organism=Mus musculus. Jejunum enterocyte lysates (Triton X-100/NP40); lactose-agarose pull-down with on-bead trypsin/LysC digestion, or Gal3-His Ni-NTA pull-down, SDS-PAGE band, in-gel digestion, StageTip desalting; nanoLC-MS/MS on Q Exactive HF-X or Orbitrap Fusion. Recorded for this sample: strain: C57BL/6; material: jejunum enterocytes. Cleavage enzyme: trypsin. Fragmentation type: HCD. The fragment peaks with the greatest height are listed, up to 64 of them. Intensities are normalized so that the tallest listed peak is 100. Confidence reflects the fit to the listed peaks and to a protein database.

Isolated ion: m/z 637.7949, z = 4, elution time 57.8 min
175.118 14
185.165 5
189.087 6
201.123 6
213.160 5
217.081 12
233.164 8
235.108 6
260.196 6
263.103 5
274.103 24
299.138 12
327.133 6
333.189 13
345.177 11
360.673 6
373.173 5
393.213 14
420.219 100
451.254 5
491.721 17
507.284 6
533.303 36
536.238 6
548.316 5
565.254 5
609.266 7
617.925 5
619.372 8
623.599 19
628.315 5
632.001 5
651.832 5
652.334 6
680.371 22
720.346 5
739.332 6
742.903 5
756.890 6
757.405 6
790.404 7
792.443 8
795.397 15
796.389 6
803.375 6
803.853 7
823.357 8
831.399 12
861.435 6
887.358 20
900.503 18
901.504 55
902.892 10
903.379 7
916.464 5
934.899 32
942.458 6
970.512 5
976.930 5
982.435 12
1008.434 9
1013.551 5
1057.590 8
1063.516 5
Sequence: KAM[+15.9949]DFYDPARHEEFDFISGTR
ID confidence: 99%
Molecular formula: C113H162N30O36S | Error: +0.6 ppm | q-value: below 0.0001 | Measured neutral mass: 2547.150 Da | Stretches of unproven order: K1-F5, Y6-D7, P8-E12, G19-T20
Peaks accounted for:
y1 175.12
int IS 201.12
int DF-CO 235.11
int DF 263.10
y3 333.19
y4 420.22
y5 533.30
b13^3+ 536.24
b5 609.27
b15^3+ 623.60
y6 680.37
int PARHEE 720.35
b12^2+ 739.33
y7 795.40
b13^2+ 803.85
b7-CH4SO 823.36
y14^2+ 831.40
b7 887.36
b15^2+ 934.90
y8 942.46
b16^2+ 1008.43